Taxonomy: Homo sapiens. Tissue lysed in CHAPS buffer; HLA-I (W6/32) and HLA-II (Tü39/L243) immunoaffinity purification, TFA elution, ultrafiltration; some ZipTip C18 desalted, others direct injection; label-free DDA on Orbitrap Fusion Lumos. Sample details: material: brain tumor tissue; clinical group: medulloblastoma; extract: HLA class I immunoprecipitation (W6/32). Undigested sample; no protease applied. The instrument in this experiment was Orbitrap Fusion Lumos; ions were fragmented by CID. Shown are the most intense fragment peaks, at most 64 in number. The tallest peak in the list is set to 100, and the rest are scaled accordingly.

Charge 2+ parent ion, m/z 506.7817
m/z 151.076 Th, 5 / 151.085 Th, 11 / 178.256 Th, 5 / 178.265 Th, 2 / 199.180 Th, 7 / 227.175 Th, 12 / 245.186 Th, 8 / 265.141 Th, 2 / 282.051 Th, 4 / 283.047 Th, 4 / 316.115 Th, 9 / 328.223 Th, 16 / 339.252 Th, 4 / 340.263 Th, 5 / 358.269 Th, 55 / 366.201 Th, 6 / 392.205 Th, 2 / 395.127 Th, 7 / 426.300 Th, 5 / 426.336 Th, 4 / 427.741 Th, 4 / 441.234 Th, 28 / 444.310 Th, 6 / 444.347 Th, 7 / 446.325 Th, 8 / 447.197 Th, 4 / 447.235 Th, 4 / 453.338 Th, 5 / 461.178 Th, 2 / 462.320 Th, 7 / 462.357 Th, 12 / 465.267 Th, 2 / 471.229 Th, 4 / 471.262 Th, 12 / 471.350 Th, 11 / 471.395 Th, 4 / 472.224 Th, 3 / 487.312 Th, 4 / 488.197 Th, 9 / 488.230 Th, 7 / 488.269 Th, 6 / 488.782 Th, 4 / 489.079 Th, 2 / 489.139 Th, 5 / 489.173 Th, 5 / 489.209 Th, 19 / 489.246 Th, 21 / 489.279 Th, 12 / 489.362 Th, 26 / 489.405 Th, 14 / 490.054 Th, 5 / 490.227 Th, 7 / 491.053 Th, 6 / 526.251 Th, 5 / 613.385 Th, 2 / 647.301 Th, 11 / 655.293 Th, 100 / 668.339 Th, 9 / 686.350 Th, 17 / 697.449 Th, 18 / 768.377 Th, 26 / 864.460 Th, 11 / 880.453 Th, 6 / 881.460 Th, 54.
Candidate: DAEPLEIIL
ID confidence: highly likely, 95%
Alternatives: none in contention
Monoisotopic mass: 1011.5488 Da | Matched intensity: 41% | Bond coverage: 5 of 8 | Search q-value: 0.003 | Source protein: NHP2-like protein 1 (SNU13, P55769) | Protein positions: 59-67 | Protein's organism: Homo sapiens | Measured neutral mass: 1011.549 Da | Stretches of unproven order: D1-E3, P4-L5
Interpreted peaks: {"b6": 655.29, "y3": 358.27, "b8": 881.46, "b7": 768.38, "y6": 697.45, "y2-H2O": 227.18, "b3": 316.12, "y2": 245.19, "b5": 526.25, "y4": 487.31}